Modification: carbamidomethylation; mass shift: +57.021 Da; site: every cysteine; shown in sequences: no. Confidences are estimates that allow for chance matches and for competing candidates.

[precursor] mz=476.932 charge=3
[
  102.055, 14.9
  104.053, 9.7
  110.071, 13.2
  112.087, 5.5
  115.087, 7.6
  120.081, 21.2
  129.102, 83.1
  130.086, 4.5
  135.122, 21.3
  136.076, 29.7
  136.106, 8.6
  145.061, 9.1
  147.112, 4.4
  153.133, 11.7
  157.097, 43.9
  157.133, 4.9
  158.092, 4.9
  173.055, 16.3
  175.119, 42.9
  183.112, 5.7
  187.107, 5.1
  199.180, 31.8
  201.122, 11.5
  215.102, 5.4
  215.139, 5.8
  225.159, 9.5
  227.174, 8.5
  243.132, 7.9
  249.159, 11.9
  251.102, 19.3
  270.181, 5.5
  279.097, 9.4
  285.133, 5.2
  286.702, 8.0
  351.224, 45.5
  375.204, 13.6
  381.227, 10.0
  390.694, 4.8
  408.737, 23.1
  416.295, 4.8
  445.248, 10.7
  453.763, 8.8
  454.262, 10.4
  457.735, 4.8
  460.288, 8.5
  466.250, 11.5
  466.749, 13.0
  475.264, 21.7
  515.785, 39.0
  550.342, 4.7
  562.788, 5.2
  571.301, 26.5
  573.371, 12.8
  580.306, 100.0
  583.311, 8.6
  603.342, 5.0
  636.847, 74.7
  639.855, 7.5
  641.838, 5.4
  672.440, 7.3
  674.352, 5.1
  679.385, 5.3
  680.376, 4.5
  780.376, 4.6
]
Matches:
1. [+43.0058]-LIEVDDERKLR, 99%
Modified residues: carbamylation on the N-terminus; Molecular formula: C60H105N19O21; Share of listed intensity explained: 54%; Taxon: Homo sapiens; Precursor neutral mass: 1427.774 Da; Residues the ladder does not order: K9-L10
Explained peaks:
- 580.306: y9++
- 129.102: a1+
- 636.847: y10++
- 351.224: y5++
- 157.097: b1+
- 175.119: y1+
- 515.785: y8++
- 408.737: y6++
- 102.055: immonium E
- 466.749: y7++ iso1
- 466.250: y7++
- 286.702: y4++
- 243.132: IE internal
- 215.139: IE-CO internal
- 270.181: b2+
- 112.087: immonium R-NH3
- 215.102: VD internal
- 187.107: VD-CO internal
- 158.092: y1-NH3+
- 457.735: y7-NH3++
- 416.295: y3+

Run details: Taxon: Homo sapiens. Proteomic profiling of the brain-metastatic breast cancer cell line 231-BR, looking for biomarkers and therapeutic targets of brain metastasis. The runs appear to be fractions or samples (S1-S4) with replicate injections. Peptides were produced with trypsin as the protease. How were the ions fragmented? By HCD.